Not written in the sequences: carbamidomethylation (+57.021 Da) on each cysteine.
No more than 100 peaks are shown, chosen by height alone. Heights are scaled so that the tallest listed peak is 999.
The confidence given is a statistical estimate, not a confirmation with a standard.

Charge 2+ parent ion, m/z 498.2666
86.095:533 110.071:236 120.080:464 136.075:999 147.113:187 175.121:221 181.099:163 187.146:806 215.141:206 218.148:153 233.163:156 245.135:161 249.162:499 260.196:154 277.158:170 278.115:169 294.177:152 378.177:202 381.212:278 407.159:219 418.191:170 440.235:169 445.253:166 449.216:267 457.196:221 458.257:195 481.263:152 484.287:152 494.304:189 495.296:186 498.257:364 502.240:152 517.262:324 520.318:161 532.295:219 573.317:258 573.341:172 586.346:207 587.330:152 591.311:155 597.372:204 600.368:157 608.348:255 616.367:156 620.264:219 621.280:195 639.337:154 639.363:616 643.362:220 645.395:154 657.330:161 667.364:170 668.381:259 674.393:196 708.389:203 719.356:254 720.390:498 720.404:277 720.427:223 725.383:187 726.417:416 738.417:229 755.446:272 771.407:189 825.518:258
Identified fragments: Imm-L/I 86.095, Imm-Y 136.075, y1 147.113, y2 218.148, y3 381.212, y4 494.304, b4 502.240, y5-NH3 591.311, y5 608.348, y6 771.407
First choice: (pyro)-QLYNIYAK
Assignment confidence: 90%
Mods: cyclisation to pyroglutamate on the N-terminus
Calculated mass: 994.5124 Da
Error: +6.3 ppm
Bonds covered: 6 of 7
Observed mass: 994.519 Da

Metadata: Sample from Homo sapiens. The sample: material: induced pluripotent stem cells; strain: 32R1-P32. Digestion was done with trypsin. Tandem mass spectra were obtained on TripleTOF 5600.